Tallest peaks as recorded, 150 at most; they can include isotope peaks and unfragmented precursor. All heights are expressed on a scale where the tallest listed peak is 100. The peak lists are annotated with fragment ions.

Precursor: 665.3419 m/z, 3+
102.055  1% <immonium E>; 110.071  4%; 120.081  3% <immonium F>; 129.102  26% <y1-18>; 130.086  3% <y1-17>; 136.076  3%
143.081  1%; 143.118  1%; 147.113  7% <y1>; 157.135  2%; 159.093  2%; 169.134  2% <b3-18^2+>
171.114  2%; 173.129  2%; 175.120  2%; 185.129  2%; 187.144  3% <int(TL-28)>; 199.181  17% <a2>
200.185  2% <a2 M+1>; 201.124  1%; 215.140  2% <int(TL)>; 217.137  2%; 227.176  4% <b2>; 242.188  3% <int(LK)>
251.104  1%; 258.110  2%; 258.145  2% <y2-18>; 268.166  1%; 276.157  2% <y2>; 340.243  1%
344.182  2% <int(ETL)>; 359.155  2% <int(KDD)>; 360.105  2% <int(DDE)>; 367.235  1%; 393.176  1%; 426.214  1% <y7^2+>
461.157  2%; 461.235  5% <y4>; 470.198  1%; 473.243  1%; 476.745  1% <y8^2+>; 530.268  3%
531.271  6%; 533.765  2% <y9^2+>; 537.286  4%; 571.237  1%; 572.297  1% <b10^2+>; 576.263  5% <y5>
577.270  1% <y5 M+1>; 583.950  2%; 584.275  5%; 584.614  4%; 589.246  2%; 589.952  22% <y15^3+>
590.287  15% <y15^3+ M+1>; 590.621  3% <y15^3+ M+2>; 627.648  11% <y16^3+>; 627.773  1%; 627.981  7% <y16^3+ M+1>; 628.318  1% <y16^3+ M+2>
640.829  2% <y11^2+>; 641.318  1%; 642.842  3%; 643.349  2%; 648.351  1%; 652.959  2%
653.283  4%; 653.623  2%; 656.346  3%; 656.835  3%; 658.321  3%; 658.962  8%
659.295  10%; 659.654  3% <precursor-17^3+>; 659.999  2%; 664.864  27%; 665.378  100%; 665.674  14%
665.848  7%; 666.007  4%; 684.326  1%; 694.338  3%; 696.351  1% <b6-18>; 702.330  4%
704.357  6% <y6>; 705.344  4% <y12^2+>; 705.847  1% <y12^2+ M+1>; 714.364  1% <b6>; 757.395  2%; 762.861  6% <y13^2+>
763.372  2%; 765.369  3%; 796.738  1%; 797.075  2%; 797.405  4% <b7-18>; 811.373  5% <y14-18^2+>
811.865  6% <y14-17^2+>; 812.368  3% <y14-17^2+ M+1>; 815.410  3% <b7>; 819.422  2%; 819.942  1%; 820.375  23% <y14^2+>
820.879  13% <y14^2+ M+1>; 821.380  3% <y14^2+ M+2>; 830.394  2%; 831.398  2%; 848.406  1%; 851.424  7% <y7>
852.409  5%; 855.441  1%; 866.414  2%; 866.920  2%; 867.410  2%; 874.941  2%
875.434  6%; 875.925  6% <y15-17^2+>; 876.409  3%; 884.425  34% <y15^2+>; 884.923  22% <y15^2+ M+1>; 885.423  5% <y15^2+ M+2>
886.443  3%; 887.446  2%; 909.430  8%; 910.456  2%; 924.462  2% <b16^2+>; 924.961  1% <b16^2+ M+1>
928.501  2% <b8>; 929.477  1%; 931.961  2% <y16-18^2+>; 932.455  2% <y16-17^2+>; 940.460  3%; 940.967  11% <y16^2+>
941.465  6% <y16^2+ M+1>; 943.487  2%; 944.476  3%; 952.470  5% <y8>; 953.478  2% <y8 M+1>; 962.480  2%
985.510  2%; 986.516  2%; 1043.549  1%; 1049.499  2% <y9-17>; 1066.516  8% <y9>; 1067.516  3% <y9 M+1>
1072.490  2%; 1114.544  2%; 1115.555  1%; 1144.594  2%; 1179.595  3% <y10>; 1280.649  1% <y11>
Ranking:
* ILKDDETLNTFKDNAEK | very strong, 99%
Mass error: +1.7 ppm | Bonds covered: 15 of 16 | Protein match: Glycosyl transferase group 1 (Celly_2608, F0R9T0) | Taxon: Cellulophaga lytica | Observed mass: 1993.004 Da | Residues the ladder does not order: N14-A15

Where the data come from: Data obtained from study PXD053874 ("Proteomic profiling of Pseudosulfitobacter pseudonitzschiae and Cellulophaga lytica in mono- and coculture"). Organisms in this study: Cellulophaga lytica and Pseudosulfitobacter pseudonitzschiae. Sample conditions: material: cells from agar colonies; medium: RMAR agar (1.2% agar). Digestion: trypsin. MS instrument: Orbitrap Exploris 480 | fragmentation: HCD.